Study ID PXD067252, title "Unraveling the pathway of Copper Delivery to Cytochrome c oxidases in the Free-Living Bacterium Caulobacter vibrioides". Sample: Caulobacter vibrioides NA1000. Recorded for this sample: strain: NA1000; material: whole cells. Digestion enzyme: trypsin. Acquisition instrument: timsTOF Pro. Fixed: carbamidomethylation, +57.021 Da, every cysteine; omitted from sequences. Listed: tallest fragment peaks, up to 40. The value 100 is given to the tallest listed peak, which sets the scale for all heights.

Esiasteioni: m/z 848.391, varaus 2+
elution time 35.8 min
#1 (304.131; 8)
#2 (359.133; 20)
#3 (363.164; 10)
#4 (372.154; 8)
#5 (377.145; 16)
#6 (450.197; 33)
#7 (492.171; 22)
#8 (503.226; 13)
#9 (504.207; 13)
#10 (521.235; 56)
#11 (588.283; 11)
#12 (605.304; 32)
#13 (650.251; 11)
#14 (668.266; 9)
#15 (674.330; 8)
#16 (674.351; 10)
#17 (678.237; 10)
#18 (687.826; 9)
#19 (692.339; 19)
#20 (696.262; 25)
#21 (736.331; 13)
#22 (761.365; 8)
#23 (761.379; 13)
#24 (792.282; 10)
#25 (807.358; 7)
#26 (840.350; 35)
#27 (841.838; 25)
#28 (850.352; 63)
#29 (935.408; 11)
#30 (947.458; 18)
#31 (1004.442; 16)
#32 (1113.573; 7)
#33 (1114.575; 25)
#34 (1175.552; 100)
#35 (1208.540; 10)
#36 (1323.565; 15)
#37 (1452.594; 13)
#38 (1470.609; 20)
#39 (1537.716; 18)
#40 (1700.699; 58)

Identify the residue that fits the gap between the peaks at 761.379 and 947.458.
Observed 186.079, residue mass 186.079, matched to tryptophan (W).

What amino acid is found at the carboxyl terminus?
R (arginine).

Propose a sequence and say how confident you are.
ASYQAPMWSGDVEVR (prob. 0.99)

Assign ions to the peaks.
- 304.131: b3-H2O+
- 363.164: YQA internal
- 450.197: b4+
- 503.226: b5-H2O+
- 504.207: b5-NH3+
- 521.235: b5+
- 588.283: y10++
- 674.351: y6+
- 687.826: y12++
- 761.379: y7+
- 935.408: b8+
- 947.458: y8+
- 1175.552: y10+
- 1537.716: y13+

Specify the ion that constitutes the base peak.
Peak at m/z 1175.552, assigned y10+: the last 10 residues (PMWSGDVEVR), charge 1+.

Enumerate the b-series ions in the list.
b4, b5 and b8.